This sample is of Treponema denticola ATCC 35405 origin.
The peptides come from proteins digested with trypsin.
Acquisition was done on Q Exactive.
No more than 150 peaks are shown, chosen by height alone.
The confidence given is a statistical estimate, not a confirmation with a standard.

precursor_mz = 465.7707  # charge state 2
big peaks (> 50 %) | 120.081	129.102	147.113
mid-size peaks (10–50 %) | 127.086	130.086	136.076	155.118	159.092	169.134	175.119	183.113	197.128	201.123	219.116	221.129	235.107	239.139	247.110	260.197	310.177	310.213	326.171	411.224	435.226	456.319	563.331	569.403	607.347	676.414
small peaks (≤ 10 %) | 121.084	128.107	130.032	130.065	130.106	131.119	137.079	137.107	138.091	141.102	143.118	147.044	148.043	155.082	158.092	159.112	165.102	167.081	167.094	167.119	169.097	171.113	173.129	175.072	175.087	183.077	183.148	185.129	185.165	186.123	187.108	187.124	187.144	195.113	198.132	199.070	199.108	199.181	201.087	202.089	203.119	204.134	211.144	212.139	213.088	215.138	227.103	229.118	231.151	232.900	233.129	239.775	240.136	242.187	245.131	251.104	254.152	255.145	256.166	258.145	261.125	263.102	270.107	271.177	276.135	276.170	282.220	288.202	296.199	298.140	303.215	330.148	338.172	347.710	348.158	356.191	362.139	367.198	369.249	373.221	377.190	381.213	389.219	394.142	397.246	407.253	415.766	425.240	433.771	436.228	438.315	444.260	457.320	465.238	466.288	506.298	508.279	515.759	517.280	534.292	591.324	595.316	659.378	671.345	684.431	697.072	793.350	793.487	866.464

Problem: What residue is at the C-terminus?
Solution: Residue: lysine (K).

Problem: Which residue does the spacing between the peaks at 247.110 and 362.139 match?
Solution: The spacing of 115.029 matches aspartate (D), whose residue mass is 115.027.

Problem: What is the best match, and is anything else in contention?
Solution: M[Oxidation]VDLPVIK
ID confidence: very strong
Alternative assignments: -

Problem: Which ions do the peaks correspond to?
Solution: y1-H2O+ (129.102), y1-NH3+ (130.086), y1+ (147.113), b2-CH4SO+ (183.113), a2+ (219.116), y2-H2O+ (242.187), b2+ (247.110), y2+ (260.197), b3-CH4SO+ (298.140), LPV internal (310.213), DLP internal (326.171), b3+ (362.139), b4-CH4SO+ (411.224), VDLP internal (425.240), p-CH4SO++ (433.771), y4+ (456.319), y4+ iso1 (457.320), b5-CH4SO+ (508.279), y5+ (569.403), b6-CH4SO+ (607.347), b6+ (671.345), y6+ (684.431)

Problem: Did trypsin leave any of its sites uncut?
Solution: None present.

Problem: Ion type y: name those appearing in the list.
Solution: y1, y2, y4, y5 and y6.

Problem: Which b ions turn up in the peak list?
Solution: b2, b3 and b6.

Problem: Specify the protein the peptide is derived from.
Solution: Citrate lyase, beta subunit (citE, Q73M77), residues 266 to 273.